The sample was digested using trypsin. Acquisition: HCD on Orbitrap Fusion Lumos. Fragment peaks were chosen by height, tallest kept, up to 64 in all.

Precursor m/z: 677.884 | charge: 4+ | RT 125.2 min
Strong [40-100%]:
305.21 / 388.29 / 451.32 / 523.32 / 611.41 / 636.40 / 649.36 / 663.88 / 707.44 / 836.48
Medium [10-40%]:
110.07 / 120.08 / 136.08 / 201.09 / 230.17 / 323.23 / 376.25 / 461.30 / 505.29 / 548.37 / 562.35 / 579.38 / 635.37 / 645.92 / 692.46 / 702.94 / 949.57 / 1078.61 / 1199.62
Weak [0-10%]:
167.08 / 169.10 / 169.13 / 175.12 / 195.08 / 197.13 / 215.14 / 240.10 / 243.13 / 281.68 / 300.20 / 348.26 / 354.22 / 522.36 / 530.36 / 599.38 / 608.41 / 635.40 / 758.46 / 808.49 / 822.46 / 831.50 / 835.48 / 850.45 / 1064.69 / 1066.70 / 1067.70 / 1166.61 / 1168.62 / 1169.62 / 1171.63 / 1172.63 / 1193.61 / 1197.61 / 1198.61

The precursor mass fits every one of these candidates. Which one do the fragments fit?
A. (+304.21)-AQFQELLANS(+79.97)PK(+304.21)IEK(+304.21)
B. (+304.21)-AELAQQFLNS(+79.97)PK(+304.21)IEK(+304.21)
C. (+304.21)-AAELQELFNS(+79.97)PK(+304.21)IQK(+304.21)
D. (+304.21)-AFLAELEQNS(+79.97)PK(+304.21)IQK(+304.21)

The answer is D, (+304.21)-AFLAELEQNS(+79.97)PK(+304.21)IQK(+304.21). b and y ions that find a matching peak: 2 for A, 3 for B, 5 for C and 11 for D.

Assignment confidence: 0.99
Annotated peaks: 451.32 y1+, 579.38 y2+, 692.46 y3+, 611.41 y5++, 376.25 b1+, 523.32 b2+, 636.40 b3+, 707.44 b4+, 836.48 b5+, 949.57 b6+, 1078.61 b7+, 562.35 y2-NH3+, 281.68 y2-NH3++, 645.92 y6-H3PO4++, 702.94 y7-H3PO4++, 831.50 y9-H3PO4++, 348.26 a1+, 608.41 a3+, 808.49 a5+, 201.09 internal AE, 215.14 internal EL-CO, 243.13 internal EL, 530.36 internal PK(+304.21), 120.08 Imm-F, 305.21 cleaved tag